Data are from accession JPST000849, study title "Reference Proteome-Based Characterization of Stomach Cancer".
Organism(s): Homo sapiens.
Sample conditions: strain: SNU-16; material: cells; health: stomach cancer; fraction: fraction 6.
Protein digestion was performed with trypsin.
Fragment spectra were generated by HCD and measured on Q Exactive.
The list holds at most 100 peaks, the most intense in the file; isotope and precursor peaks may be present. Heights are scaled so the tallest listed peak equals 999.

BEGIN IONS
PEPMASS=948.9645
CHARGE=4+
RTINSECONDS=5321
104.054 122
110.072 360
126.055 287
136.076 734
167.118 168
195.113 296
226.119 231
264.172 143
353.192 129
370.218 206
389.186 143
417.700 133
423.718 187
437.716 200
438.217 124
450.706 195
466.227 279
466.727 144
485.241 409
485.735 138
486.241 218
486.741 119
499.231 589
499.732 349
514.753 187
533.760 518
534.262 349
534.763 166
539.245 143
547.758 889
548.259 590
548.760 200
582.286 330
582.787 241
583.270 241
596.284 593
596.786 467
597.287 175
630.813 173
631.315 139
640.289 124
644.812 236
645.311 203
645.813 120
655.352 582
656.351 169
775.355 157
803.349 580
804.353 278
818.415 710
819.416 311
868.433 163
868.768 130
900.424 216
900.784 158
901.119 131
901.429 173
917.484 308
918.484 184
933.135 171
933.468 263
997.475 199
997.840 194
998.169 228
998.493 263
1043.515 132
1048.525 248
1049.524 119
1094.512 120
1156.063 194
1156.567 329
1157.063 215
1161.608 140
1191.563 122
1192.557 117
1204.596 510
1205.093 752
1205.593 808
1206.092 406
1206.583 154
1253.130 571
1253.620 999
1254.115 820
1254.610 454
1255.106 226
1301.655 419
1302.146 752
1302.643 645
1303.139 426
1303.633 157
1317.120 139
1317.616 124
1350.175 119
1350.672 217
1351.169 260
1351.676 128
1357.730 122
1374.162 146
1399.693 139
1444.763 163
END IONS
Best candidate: YGPQYGHPPPPPPPPEYGPHADSPVLMVYGLDQSK[Label:13C(6)15N(2)] [0.99]
Molecular formula: C170[13C]6H250N40[15N]2O50S; Calculated mass: 3791.8174 Da; Backbone bonds with an ion: 17 of 34; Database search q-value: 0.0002; Residues the ladder does not order: Y1-H7, P15-D22, P24-V25, G30-L31, Q33-K35
Labelled peaks: immonium M at 104.05 | immonium H at 110.07 | immonium Y at 136.08 | int(PP-CO) at 167.12 | int(PP) at 195.11 | int(PQ) at 226.12 | y3-NH3 at 353.19 | y3 at 370.22 | int(PQY) at 389.19 | b8++ at 450.71 | y4 at 485.24 | y4 isotope at 486.24 | b9++ at 499.23 | b9++ isotope at 499.73 | b10-NH3++ at 539.25 | b10++ at 547.76 | b10++ isotope at 548.26 | b10++ 2nd isotope at 548.76 | b11++ at 596.28 | b11++ isotope at 596.79 | b11++ 2nd isotope at 597.29 | b12++ at 644.81 | b12++ isotope at 645.31 | b12++ 2nd isotope at 645.81 | y6 at 655.35 | y6 isotope at 656.35 | a7 at 775.36 | b7 at 803.35 | b7 isotope at 804.35 | y7 at 818.42 | y7 isotope at 819.42 | y8 at 917.48 | y8 isotope at 918.48 | y9 at 1048.53 | y9 isotope at 1049.52 | b10 at 1094.51 | y21++ at 1156.06 | y21++ isotope at 1156.57 | y21++ 2nd isotope at 1157.06 | y10 at 1161.61 | b11 at 1191.56 | b11 isotope at 1192.56 | y22++ at 1204.60 | y22++ isotope at 1205.09 | y22++ 2nd isotope at 1205.59 | y22++ 3rd isotope at 1206.09 | y23++ at 1253.13 | y24++ at 1301.66 | y24++ isotope at 1302.15 | y24++ 2nd isotope at 1302.64 | y24++ 3rd isotope at 1303.14 | y25++ at 1350.18 | y25++ isotope at 1350.67 | y25++ 2nd isotope at 1351.17 | y25++ 3rd isotope at 1351.68 | y12 at 1357.73 | y13 at 1444.76